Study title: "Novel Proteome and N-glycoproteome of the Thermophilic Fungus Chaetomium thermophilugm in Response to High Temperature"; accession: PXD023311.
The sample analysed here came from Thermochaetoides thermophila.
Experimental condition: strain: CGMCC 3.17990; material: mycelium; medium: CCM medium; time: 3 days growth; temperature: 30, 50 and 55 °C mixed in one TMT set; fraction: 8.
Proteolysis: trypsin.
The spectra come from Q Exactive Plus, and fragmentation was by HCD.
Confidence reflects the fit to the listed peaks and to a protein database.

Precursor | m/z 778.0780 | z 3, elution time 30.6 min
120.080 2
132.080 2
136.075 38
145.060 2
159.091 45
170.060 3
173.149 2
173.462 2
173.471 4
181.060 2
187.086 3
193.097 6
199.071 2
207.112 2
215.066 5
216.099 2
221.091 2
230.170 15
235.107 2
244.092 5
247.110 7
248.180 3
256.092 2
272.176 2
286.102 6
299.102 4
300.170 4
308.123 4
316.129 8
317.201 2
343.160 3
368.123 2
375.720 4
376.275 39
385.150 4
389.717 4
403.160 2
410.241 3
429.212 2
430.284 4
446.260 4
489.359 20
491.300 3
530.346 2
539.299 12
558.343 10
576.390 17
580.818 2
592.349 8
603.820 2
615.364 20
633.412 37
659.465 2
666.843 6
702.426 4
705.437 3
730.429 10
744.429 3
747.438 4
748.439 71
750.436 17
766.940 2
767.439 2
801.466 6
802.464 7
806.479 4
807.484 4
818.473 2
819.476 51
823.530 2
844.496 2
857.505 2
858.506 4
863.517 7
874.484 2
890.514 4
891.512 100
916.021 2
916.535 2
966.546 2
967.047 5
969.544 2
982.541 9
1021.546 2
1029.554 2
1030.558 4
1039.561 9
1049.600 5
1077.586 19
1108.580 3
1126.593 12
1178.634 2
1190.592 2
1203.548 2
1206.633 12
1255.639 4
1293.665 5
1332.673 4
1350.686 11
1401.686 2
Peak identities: 376.275 y1 +K(+229.16); 489.359 y2 +L; 576.390 y3 +S; 633.412 y4 +G; 748.439 y5 +N(+0.98); 819.476 y6 +A; 410.241 y6^2; 982.541 y7 +Y; 1039.561 y8 +G; 1126.593 y9 +S; 1255.639 y10 +E; 317.201 b1 +(+229.16)-S; 430.284 b2 +L; 558.343 b3 +Q; 615.364 b4 +G; 891.512 b6 +YL; 1077.586 b7 +W; 1206.633 b8 +E; 1293.665 b9 +S; 1350.686 b10 +G; 730.429 y5-18; 801.466 y6-18; 1021.546 y8-18; 1108.580 y9-18; 874.484 b6-17; 1332.673 b10-18; 530.346 a3; 863.517 a6; 1049.600 a7; 1178.634 a8; 145.060 internal SG; 193.097 internal GY-28; 207.112 internal YA-28; 221.091 internal GY; 235.107 internal YA; 244.092 internal AN(+0.98)G; 272.176 internal LW-28; 300.170 internal LW; 308.123 internal SGY; 316.129 internal WE; 385.150 internal WES-18; 403.160 internal WES; 429.212 internal LWE; 136.075 Imm-Y; 159.091 Imm-W; 230.170 tag ion; 802.464 y6-18 M+1
Suggested sequence: (+229.16)-SLQGYLWESGYAN(+0.98)GSLK(+229.16)
Estimated confidence: 99%
Mods: a TMT 6/10/11-plex tag on the N-terminus, deamidation on N13 and a TMT 6/10/11-plex tag on K17
Monoisotopic mass: 2331.2153 Da
Precursor mass error: -1.3 ppm
Matched intensity: 78%
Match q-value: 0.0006
Observed mass: 2331.212 Da
Order not fixed by the main ion series: Y5-L6